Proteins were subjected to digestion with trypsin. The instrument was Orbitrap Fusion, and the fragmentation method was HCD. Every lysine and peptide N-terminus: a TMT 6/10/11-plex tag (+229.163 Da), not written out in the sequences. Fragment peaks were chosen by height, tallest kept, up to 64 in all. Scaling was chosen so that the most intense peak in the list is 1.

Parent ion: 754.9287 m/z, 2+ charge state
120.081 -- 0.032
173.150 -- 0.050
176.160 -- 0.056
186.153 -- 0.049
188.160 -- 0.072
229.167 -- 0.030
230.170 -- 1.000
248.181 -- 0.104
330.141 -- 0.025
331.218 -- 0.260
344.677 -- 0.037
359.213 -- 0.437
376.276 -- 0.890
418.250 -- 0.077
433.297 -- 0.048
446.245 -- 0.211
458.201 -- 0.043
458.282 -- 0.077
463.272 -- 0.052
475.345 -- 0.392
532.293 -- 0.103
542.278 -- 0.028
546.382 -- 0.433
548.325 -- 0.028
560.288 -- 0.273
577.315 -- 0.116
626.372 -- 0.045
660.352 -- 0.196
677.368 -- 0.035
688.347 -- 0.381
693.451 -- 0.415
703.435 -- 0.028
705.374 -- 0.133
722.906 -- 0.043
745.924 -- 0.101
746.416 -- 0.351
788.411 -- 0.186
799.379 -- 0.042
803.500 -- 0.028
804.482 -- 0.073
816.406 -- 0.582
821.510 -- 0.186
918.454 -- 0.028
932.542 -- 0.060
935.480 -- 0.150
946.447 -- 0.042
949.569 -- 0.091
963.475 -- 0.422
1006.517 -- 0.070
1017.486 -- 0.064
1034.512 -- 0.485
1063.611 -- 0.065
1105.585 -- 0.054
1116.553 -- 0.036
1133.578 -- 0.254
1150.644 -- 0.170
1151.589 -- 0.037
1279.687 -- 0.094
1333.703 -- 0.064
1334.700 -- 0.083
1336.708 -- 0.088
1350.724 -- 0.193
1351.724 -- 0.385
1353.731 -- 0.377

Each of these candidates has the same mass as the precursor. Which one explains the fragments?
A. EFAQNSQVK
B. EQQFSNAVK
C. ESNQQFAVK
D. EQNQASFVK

Answer: C

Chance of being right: 99%
Ions assigned:
m/z 230.170: whole tag
m/z 376.276: y1
m/z 816.406: b5
m/z 1034.512: b7
m/z 359.213: b1
m/z 546.382: y3
m/z 963.475: b6
m/z 693.451: y4
m/z 475.345: y2
m/z 688.347: b4
m/z 746.416: precursor-NH3(2+)
m/z 560.288: b3
m/z 331.218: a1
m/z 1133.578: b8
m/z 446.245: b2
m/z 660.352: a4
m/z 821.510: y5
m/z 788.411: a5
m/z 1150.644: y8
m/z 935.480: a6
m/z 532.293: a3
m/z 745.924: precursor-H2O(2+)
m/z 949.569: y6
m/z 418.250: a2
m/z 804.482: y5-NH3
m/z 1006.517: a7
m/z 1063.611: y7
m/z 1017.486: b7-NH3
m/z 932.542: y6-NH3
m/z 1105.585: a8
m/z 458.201: SNQQ internal
m/z 799.379: b5-NH3
m/z 946.447: b6-NH3
m/z 1116.553: b8-NH3
m/z 120.081: F immonium
m/z 542.278: b3-H2O
m/z 330.141: SNQ internal